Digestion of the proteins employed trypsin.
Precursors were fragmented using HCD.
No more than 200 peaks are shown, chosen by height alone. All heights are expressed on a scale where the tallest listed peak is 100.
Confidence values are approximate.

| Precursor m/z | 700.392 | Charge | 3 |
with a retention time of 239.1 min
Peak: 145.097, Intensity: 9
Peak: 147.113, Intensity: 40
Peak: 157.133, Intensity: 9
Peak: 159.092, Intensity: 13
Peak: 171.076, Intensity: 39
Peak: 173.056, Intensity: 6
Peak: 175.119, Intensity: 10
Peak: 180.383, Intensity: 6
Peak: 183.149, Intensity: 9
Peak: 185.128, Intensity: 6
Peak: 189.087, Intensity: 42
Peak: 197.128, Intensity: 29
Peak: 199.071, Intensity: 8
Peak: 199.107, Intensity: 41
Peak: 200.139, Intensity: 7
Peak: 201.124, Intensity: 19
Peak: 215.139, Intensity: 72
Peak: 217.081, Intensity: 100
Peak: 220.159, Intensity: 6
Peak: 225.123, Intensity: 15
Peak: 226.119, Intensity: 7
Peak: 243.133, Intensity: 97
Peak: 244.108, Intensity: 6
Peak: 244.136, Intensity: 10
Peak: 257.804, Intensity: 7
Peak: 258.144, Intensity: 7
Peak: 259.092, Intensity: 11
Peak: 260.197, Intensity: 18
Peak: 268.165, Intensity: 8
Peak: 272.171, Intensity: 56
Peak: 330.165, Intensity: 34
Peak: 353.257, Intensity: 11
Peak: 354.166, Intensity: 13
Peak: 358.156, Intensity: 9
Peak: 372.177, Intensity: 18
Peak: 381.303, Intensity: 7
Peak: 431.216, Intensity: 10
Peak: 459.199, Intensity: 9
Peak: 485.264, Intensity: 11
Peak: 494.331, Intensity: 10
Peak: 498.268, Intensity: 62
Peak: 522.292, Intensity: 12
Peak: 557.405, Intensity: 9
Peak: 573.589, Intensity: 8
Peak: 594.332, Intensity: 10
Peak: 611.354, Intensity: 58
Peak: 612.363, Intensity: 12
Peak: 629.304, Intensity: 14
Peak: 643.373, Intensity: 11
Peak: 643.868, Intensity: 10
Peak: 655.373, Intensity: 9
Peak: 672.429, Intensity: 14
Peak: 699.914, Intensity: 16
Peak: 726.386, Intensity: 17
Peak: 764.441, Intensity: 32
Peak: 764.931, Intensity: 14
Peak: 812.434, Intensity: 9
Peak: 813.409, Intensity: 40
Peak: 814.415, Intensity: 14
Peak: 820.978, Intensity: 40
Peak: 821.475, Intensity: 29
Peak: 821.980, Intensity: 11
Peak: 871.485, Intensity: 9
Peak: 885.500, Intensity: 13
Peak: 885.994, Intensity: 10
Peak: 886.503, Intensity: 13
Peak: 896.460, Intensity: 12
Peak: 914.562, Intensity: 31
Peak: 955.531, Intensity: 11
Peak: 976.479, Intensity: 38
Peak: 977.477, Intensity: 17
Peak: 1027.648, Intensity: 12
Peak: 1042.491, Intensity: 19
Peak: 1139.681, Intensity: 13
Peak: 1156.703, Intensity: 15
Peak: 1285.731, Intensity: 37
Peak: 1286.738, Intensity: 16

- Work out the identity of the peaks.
  147.11,y1
260.20,y2
557.41,y5
672.43,y6
914.56,y8
1027.65,y9
1156.70,y10
1285.73,y11
643.37,y11^2
764.44,y13^2
820.98,y14^2
885.50,y15^2
217.08,b2
330.17,b3
1139.68,y10-NH3
199.07,b2-H2O
189.09,a2
354.17,EIQ[+0.9840]-H2O internal
372.18,EIQ[+0.9840] internal
485.26,LEIQ[+0.9840] internal
821.48,y14^2+i
821.98,y14^2+2i
885.99,y15^2+i
886.50,y15^2+2i
1286.74,y11+i

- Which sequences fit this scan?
  TDLEIQ[+0.9840]IEELNKDLALLK
How sure: 85%

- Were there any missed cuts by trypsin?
  Yes: after K12 (1 in all).

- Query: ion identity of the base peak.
  The ion b2 gives the peak at m/z 217.081; it corresponds to the first 2 residues (TD), charge 1+.

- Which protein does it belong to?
  Keratin, type I cytoskeletal 20 (KRT20, P35900), residues 188 to 205.